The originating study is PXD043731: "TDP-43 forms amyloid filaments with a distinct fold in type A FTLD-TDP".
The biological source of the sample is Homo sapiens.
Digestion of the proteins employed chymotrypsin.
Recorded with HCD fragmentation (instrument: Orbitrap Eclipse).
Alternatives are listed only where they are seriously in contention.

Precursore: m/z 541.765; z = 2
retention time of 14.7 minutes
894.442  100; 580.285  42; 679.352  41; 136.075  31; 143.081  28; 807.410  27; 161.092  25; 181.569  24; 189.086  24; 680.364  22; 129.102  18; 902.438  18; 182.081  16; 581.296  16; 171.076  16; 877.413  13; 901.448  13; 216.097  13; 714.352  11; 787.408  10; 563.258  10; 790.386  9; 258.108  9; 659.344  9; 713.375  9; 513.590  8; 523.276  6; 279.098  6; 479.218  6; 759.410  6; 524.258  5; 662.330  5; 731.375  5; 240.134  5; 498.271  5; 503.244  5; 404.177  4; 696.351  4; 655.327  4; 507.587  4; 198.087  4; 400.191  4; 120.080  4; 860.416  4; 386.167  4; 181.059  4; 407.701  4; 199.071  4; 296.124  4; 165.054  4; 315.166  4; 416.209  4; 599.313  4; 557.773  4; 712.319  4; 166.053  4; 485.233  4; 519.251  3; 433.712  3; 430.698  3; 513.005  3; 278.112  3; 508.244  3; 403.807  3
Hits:
1) STSQVRQNY | 0.99
Elemental formula: C44H71N15O17 | Calculated mass: 1081.5152 Da | Share of listed intensity explained: 63% | Cleavages seen: 7 of 8 | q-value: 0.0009 | From protein: Ferritin heavy chain (FTH1, P02794) | Taxon: Homo sapiens | Neutral mass: 1081.515 Da | Order not shown by the fragments: S1-T2
Fragment matches:
894.442  100 y7; 580.285  42 y4; 679.352  41 y5; 136.075  31 Y immonium; 143.081  28 ?; 807.410  27 y6; 161.092  25 a2; 181.569  24 ?; 189.086  24 b2; 680.364  22 ?; 129.102  18 ?; 902.438  18 ?; 182.081  16 y1; 581.296  16 ?; 171.076  16 b2-H2O; 877.413  13 y7-NH3; 901.448  13 b8; 216.097  13 internal-SQ; 714.352  11 ?; 787.408  10 b7; 563.258  10 y4-NH3; 790.386  9 y6-NH3; 258.108  9 b3-H2O; 659.344  9 b6; 713.375  9 ?; 513.590  8 ?; 523.276  6 ?; 279.098  6 y2-NH3; 479.218  6 ?; 759.410  6 a7; 524.258  5 ?; 662.330  5 y5-NH3; 731.375  5 ?; 240.134  5 ?; 498.271  5 ?; 503.244  5 b5; 404.177  4 b4; 696.351  4 ?; 655.327  4 ?; 507.587  4 ?; 198.087  4 internal-SQ-H2O; 400.191  4 ?; 120.080  4 ?; 860.416  4 ?; 386.167  4 b4-H2O; 181.059  4 ?; 407.701  4 ?; 199.071  4 ?; 296.124  4 y2; 165.054  4 ?; 315.166  4 internal-SQV; 416.209  4 ?; 599.313  4 ?; 557.773  4 ?; 712.319  4 ?; 166.053  4 ?; 485.233  4 b5-H2O; 519.251  3 ?; 433.712  3 ?; 430.698  3 ?; 513.005  3 ?; 278.112  3 y2-H2O; 508.244  3 ?; 403.807  3 ?